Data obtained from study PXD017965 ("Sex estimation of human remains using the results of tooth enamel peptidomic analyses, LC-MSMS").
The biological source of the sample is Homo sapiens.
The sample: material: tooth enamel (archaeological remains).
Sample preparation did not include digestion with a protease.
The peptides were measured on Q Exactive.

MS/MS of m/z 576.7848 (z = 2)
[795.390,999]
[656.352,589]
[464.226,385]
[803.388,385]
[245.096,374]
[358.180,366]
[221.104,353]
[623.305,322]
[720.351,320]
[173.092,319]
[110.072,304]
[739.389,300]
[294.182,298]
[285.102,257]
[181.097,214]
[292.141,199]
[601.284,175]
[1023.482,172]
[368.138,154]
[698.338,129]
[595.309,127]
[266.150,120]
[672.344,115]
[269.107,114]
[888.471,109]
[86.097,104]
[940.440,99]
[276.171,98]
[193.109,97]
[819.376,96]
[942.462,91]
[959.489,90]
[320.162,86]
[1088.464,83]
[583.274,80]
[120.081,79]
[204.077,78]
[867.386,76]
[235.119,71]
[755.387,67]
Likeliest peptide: M[Oxidation]PLPPHPGHPG 0.99
Modifications: oxidation on M1
Formula: C52H77N15O13S
Calculated monoisotopic mass: 1151.5546 Da
Precursor error: +0.4 ppm
Explained intensity: 49%
Cleavages seen: 6 of 10
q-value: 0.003
Measured neutral mass: 1151.555 Da
Residues whose order the peaks leave open: M1-P2, P7-H9, P10-G11
Peak assignments: y2 = 173.092, y5 = 464.226, y6 = 601.284, y7 = 698.338, y8 = 795.390, b2 = 245.096, b3 = 358.180, y3-H2O = 292.141, b2-CH4SO = 181.097, b3-CH4SO = 294.182, int(PPHPGH) = 623.305, L/I immonium = 86.097, H immonium = 110.072